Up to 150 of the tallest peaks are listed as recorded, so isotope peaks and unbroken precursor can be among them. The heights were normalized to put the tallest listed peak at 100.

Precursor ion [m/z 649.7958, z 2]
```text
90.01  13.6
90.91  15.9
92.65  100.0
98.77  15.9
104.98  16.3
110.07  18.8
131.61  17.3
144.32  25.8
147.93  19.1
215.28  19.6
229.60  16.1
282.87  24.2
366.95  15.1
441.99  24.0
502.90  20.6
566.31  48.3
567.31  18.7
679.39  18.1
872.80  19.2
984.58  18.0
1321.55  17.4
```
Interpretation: NSEEC[Carbamidomethyl]IPFFR
Estimated confidence: 60%
Lower-ranked matches: other (confidence 40%)
Fragment matches: 566.31 [y4] | 567.31 [y4 iso1] | 679.39 [y5]

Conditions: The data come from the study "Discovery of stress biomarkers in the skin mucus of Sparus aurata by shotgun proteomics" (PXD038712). Biological source: Sparus aurata. Recorded for this sample: material: skin mucus; treatment: hypoxia. The protein sample was treated with trypsin for digestion. Spectrometer: Q Exactive.